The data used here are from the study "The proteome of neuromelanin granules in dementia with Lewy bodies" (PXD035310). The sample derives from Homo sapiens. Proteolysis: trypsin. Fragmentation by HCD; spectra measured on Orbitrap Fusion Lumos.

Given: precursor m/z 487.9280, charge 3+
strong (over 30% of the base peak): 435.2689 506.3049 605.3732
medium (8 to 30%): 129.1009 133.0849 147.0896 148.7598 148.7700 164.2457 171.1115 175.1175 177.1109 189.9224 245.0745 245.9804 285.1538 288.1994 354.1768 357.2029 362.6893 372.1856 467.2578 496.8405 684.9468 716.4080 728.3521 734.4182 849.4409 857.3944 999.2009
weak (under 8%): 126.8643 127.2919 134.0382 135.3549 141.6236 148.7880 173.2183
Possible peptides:
1. [+57.0215]-VQSLQDEVAFLR | more likely than not
Peak identities:
m/z 175.12: y1+
m/z 288.20: y2+
m/z 435.27: y3+
m/z 506.30: y4+
m/z 605.37: y5+
m/z 734.42: y6+
m/z 849.44: y7+
m/z 285.15: b2+
m/z 372.19: b3+
m/z 728.35: b6+
m/z 857.39: b7+
m/z 716.41: y6-H2O+
m/z 354.18: b3-H2O+
m/z 467.26: b4-H2O+
m/z 129.10: a1+
m/z 171.11: internal VA
m/z 245.07: internal DE